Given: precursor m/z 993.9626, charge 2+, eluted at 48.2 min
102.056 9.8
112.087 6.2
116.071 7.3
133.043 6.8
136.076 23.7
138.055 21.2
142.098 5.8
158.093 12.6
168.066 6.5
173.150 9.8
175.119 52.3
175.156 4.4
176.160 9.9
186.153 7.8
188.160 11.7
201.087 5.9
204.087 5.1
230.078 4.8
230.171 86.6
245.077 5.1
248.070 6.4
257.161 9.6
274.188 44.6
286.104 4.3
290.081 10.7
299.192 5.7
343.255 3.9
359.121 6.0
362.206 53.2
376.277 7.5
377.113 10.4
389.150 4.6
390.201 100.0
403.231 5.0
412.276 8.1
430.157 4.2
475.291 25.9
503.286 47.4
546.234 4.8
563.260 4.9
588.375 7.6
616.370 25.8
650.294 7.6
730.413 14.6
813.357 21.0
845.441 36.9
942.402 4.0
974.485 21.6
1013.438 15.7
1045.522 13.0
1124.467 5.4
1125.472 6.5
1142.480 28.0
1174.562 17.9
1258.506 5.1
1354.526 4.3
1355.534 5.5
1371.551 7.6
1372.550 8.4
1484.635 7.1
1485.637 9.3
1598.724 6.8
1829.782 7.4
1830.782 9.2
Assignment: [+229.1629]-C[+57.0215]LLNDEAEYSC[+57.0215]EVR - very high
Elemental formula: C79[13C]4H132N21[15N]O30S2; Share of listed intensity explained: 85%; Protein match: Titin (Ttn, A2ASS6); Species: Mus musculus; Precursor neutral mass: 1985.911 Da; Residues whose order the peaks leave open: none
Ion assignments: 102.056 E immonium | 112.087 R-NH3 immonium | 133.043 C(cam) immonium | 136.076 Y immonium | 158.093 y1-NH3 | 175.119 y1 | 201.087 int EA | 230.078 int ND | 230.171 intact tag | 245.077 int DE | 248.070 int SC[+57.0215] | 257.161 y2-NH3 | 274.188 y2 | 290.081 int C[+57.0215]E | 359.121 int NDE | 362.206 a1 | 377.113 int SC[+57.0215]E | 389.150 int C[+57.0215]EV | 390.201 b1 | 403.231 y3 | 430.157 int NDEA | 475.291 a2 | 503.286 b2 | 546.234 y4-NH3 | 563.260 y4 | 588.375 a3 | 616.370 b3 | 650.294 y5 | 730.413 b4 | 813.357 y6 | 845.441 b5 | 942.402 y7 | 974.485 b6 | 1013.438 y8 | 1045.522 b7 | 1124.467 y9-H2O | 1125.472 y9-H2O 13C | 1142.480 y9 | 1174.562 b8 | 1354.526 y11-NH3 | 1355.534 y11-NH3 13C | 1371.551 y11 | 1372.550 y11 13C | 1484.635 y12 | 1485.637 y12 13C

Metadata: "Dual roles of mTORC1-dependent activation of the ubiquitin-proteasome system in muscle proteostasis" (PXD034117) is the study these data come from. Organism(s): Mus musculus. Experimental condition: material: skeletal muscle. Digestion: trypsin. Mass spectrometer used: Q Exactive HF.